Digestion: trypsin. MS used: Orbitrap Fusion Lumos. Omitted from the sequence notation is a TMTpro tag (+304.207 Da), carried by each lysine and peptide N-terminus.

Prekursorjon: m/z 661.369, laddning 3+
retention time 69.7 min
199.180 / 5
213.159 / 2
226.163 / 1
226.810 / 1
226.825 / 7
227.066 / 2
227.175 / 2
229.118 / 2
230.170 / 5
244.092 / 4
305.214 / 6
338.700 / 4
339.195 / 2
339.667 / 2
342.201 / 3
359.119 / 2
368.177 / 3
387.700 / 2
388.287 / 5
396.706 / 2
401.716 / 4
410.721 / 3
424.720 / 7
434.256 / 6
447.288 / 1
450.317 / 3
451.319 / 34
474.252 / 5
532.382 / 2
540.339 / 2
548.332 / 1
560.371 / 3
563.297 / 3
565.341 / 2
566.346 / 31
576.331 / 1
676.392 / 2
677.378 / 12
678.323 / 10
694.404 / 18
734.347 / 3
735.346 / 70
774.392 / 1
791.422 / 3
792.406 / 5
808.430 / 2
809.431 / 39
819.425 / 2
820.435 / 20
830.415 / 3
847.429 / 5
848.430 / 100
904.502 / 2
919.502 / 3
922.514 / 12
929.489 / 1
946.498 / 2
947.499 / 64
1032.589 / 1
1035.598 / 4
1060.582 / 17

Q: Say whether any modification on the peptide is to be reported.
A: No, nothing to report.

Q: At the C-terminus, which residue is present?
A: It is lysine (K).

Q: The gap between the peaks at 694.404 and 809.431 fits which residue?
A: With a residue mass of 115.027, aspartate (D) matches the gap of 115.027.

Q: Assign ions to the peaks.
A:
| m/z | ion |
|---|---|
| 451.319 | y1 +K |
| 226.163 | y1^2 |
| 566.346 | y2 +D |
| 694.404 | y3 +Q |
| 809.431 | y4 +D |
| 922.514 | y5 +I |
| 1035.598 | y6 +L |
| 434.256 | b1 +E |
| 563.297 | b2 +E |
| 678.323 | b3 +D |
| 735.346 | b4 +G |
| 848.430 | b5 +I |
| 947.499 | b6 +V |
| 1060.582 | b7 +L |
| 548.332 | y2-18 |
| 676.392 | y3-18 |
| 677.378 | y3-17 |
| 338.700 | y3-18^2 |
| 339.195 | y3-17^2 |
| 791.422 | y4-18 |
| 792.406 | y4-17 |
| 396.706 | y4-17^2 |
| 904.502 | y5-18 |
| 830.415 | b5-18 |
| 929.489 | b6-18 |
| 820.435 | a5 |
| 919.502 | a6 |
| 1032.589 | a7 |
| 199.180 | internal LI-28 |
| 213.159 | internal IV |
| 227.175 | internal LI |
| 229.118 | internal ID |
| 244.092 | internal DQ |
| 342.201 | internal LID |
| 359.119 | internal DQD |
| 305.214 | cleaved tag |

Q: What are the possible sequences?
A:
1. EEDGIVLIDQDK, very strong

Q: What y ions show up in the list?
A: y1, y2, y3, y4, y5 and y6.